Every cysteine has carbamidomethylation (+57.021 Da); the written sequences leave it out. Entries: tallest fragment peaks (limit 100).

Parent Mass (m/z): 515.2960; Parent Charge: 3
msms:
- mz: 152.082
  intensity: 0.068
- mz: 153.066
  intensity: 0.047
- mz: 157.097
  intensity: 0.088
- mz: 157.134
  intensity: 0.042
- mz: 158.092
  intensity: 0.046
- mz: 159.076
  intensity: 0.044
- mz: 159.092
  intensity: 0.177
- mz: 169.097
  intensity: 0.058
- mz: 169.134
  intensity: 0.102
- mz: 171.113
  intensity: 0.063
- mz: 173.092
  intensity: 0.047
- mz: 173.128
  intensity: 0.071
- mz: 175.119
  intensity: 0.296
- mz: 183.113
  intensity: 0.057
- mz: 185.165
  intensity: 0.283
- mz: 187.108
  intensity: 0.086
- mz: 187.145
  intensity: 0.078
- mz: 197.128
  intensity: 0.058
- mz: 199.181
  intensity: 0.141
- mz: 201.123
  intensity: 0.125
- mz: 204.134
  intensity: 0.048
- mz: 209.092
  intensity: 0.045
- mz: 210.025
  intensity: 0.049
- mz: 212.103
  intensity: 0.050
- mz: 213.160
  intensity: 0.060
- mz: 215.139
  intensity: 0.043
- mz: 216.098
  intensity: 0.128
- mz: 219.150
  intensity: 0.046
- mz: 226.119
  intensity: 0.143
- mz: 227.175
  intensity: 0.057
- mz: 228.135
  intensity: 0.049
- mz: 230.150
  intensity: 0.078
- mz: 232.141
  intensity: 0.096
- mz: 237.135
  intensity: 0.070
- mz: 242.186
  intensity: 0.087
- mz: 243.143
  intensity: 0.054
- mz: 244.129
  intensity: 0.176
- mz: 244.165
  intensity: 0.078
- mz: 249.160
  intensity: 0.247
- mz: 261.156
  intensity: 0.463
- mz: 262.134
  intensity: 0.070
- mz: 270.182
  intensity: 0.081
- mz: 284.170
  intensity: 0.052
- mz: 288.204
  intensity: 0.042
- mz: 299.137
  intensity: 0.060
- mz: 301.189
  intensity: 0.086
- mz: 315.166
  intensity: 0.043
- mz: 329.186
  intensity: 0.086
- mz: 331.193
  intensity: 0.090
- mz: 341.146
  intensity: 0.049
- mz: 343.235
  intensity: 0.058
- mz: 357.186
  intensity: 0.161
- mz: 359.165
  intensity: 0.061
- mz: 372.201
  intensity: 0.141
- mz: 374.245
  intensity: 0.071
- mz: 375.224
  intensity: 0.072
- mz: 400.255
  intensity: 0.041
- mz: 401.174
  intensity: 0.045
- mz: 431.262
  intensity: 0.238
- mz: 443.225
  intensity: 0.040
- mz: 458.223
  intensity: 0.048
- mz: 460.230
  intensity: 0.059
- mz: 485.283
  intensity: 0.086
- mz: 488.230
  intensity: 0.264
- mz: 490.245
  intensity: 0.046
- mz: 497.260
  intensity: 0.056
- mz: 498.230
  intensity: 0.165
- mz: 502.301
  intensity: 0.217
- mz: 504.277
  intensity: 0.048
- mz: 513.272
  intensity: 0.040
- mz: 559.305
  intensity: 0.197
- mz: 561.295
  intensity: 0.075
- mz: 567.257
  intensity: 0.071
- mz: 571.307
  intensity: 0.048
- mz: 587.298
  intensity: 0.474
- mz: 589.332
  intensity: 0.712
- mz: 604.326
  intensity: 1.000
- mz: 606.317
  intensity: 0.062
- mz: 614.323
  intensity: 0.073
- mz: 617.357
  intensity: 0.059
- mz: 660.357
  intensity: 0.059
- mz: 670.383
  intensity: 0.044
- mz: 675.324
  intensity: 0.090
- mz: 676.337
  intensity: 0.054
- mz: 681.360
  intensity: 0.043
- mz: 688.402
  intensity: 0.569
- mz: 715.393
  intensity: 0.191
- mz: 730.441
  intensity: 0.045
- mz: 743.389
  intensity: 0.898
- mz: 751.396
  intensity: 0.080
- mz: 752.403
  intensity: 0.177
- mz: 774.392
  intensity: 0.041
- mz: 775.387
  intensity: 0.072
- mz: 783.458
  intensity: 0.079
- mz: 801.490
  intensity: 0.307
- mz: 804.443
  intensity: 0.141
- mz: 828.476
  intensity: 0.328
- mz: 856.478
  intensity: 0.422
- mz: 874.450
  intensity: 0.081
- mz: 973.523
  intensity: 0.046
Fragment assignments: 261.156 y2 +NK; 374.245 y3 +I; 431.262 y4 +G; 502.301 y5 +A; 589.332 y6 +S; 688.402 y7 +V; 801.490 y8 +L; 357.186 b3 +RAE; 488.230 b4 +M; 587.298 b5 +V; 743.389 b6 +K[Formyl]; 372.201 b6²⁺; 856.478 b7 +L; 244.129 y2-NH3; 243.143 y5-NH3²⁺; 670.383 y7-H2O; 513.272 b9-NH3²⁺; 559.305 a5; 715.393 a6; 828.476 a7; 159.076 int(SA); 169.097 int(VS-H2O); 171.113 int(GI); 185.165 int(LV-CO); 187.108 int(VS); 213.160 int(LV); 216.098 int(SAG); 228.135 int(IN); 242.186 int(K[Formyl]L-CO); 270.182 int(K[Formyl]L); 315.166 int(VSAG)
Sequence: RAEMVK[Formyl]LVSAGINK (very likely, 90%)
PTMs: formylation on K6; Calculated mass: 1542.8552 Da; Precursor mass error: +7.1 ppm; Intensity explained: 53%; Cleavages seen: 10 of 13; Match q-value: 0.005; Order not fixed by the main ion series: R1-E3, N13-K14

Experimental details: Material from Bombyx mori was analysed. Developmental time course of the silkworm Bombyx mori covering egg, larval, pupal and adult stages, profiled by paired proteomics and 3' RNA-seq from the same whole-animal samples. Five pooled replicates per timepoint were measured by label-free single-shot proteomics to characterise stage-specific protein dynamics and compare them with transcripts and with Drosophila melanogaster. Sample details: material: whole animal; time: egg, freshly laid (white); stage: egg. Digestion enzyme: trypsin. Fragmentation was carried out by HCD, with Orbitrap Exploris 480 as the instrument.